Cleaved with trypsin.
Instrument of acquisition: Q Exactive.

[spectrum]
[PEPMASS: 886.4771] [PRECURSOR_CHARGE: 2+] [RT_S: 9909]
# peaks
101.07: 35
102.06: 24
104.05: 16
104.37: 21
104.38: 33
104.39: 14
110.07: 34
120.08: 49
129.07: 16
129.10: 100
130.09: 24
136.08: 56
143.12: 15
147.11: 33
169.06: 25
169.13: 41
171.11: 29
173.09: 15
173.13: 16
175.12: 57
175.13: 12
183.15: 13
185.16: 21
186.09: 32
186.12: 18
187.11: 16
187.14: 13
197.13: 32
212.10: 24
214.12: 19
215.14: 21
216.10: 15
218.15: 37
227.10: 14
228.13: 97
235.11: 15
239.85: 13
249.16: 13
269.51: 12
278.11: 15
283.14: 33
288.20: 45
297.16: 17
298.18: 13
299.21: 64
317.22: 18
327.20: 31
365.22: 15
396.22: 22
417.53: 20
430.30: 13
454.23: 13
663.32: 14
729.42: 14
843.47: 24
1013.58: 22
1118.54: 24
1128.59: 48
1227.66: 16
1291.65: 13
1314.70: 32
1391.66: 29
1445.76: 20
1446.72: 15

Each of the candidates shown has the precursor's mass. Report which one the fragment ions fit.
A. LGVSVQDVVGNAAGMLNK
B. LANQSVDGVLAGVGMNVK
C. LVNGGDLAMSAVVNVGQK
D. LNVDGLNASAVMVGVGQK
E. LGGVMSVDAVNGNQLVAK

E (LGGVMSVDAVNGNQLVAK).

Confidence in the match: 0.90
What each peak is: Imm-Q at 101.07, Imm-M at 104.05, y1-H2O+ at 129.10, y1-NH3+ at 130.09, a2+ at 143.12, y1+ at 147.11, b2+ at 171.11, int(GGV) at 214.12, y2+ at 218.15, b3+ at 228.13, y3-H2O+ at 299.21, y3+ at 317.22, b4+ at 327.20, y4+ at 430.30, y7+ at 729.42, y8+ at 843.47, y10+ at 1013.58, y11+ at 1128.59, y12+ at 1227.66, y13+ at 1314.70, y14+ at 1445.76